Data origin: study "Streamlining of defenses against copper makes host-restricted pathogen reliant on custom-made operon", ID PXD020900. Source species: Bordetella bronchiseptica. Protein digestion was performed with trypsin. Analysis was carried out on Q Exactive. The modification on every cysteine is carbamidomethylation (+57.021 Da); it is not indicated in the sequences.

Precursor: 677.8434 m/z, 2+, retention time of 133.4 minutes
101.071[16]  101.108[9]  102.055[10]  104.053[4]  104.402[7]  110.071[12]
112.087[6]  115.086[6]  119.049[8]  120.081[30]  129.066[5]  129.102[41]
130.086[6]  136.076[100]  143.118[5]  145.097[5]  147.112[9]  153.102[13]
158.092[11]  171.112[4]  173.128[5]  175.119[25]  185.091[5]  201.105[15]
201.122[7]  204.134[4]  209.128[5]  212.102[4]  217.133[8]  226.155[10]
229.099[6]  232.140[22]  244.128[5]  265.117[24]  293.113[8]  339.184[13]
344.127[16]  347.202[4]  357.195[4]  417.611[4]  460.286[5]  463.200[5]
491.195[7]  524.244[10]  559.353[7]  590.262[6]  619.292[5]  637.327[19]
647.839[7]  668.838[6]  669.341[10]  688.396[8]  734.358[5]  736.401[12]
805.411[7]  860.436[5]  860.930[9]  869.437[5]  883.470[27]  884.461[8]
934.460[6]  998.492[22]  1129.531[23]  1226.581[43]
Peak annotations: 175.119 y1 +R, 232.140 y2 +G, 524.244 y4 +YE, 637.327 y5 +L, 736.401 y6 +V, 883.470 y7 +F, 998.492 y8 +D, 1129.531 y9 +M, 1226.581 y10 +P, 226.155 b2 +KP, 357.195 b3 +M, 619.292 b5 +DF, 158.092 y1-NH3, 209.128 b2-NH3, 339.184 b3-H2O, 101.108 a1, 668.838 parent-H2O++, 201.105 internal PM-CO, 229.099 internal PM, 344.127 internal PMD, 491.195 internal PMDF, 590.262 internal PMDFV, 102.055 immonium E, 104.053 immonium M, 112.087 immonium R-NH3, 120.081 immonium F, 136.076 immonium Y, 669.341 parent-H2O++ isotope
Assignment: KPMDFVLYEGR, almost certain, 99%
Mods: none; Chemical formula: C62H95N15O17S; Share of listed intensity explained: 62%; Backbone bonds with an ion: 9 of 10; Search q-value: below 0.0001; Species: Bordetella bronchiseptica; Observed mass: 1353.672 Da; Residues the ladder does not order: Y8-E9
Probable co-eluting peptide: YEQTVDRESAYEVLTAR, 3+, precursor 677.33. Ions: 293.113 b2, 347.202 y3, 460.286 y4, 559.353 y5, 688.396 y6